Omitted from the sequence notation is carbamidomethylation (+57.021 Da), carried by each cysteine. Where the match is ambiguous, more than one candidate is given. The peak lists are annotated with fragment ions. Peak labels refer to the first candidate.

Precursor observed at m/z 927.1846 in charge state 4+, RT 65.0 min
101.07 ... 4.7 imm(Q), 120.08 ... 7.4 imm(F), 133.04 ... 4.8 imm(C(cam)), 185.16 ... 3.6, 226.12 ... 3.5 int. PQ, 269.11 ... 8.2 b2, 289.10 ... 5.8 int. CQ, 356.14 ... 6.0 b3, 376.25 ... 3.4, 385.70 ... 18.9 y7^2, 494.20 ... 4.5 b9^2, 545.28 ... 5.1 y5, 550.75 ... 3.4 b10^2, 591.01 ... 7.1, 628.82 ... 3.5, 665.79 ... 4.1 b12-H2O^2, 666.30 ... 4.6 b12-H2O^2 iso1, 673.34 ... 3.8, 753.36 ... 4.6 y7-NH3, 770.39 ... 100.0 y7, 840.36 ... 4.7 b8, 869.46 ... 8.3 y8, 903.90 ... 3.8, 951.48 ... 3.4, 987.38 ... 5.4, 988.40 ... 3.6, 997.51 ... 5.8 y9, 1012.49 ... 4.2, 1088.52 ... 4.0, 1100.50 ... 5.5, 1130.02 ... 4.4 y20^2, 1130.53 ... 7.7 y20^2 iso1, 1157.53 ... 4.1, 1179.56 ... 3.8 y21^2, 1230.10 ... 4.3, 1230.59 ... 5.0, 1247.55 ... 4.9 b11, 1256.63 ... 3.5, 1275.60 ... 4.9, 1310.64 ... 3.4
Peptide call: MHSPQTSAM(+15.99)LFTVDNEAGKITCLCQVPQNAANR
P(correct): 90%
Not ruled out: none
Modifications: oxidation on M9
Precursor error: -2.0 ppm
Bond coverage: 12 of 32
Protein match: Alanine--tRNA ligase, cytoplasmic (AARS1, P49588)
Protein positions: 880-912

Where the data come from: Organism: Homo sapiens. Proteins were subjected to digestion with trypsin. The fragmentation method was HCD.